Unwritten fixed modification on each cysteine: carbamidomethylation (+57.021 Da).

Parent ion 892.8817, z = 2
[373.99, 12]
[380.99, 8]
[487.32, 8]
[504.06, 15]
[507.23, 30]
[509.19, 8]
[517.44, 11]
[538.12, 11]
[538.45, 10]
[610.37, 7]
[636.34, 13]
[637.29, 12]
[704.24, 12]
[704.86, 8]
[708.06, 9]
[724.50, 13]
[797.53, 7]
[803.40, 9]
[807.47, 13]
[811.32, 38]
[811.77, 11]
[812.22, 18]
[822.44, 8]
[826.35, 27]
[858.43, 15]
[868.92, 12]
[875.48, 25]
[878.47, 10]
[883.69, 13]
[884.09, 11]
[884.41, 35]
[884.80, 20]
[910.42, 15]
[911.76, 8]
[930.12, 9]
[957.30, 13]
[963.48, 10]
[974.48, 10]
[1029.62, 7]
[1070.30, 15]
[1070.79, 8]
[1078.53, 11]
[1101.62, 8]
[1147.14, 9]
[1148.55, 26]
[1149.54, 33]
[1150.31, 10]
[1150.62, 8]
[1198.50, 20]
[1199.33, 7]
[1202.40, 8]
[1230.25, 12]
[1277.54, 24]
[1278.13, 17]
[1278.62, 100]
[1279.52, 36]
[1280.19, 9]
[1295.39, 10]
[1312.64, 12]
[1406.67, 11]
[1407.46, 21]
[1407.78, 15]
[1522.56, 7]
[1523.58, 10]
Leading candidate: ATWNNGACVSGEFTDR
ID confidence: highly likely, 90%
Modifications: only the fixed ones | Calculated mass: 1783.7584 Da | Precursor mass error: -5.3 ppm | Bonds covered: 7 of 15 | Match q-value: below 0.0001 | Measured neutral mass: 1783.749 Da
Labelled peaks: 538.12 y4, 724.50 y6, 811.32 y7, 910.42 y8, 1070.30 y9, 1198.50 y11, 1312.64 y12, 875.48 b8, 974.48 b9, 704.86 y13-H2O^2, 858.43 b8-NH3, 957.30 b9-NH3, 1101.62 b11-NH3, 883.69 precursor-H2O^2, 1199.33 y11 isotope

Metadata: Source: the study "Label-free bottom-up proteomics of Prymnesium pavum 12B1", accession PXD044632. The sample originates from Prymnesium parvum. Experimental condition: strain: 12B1; material: lyophilized cell pellet; extract: tryptic peptides (urea/SDS lysate). Digestion enzyme: trypsin. Tandem mass spectra were obtained on Orbitrap Fusion by means of CID fragmentation. Fragment m/z values are accurate only to about 0.5.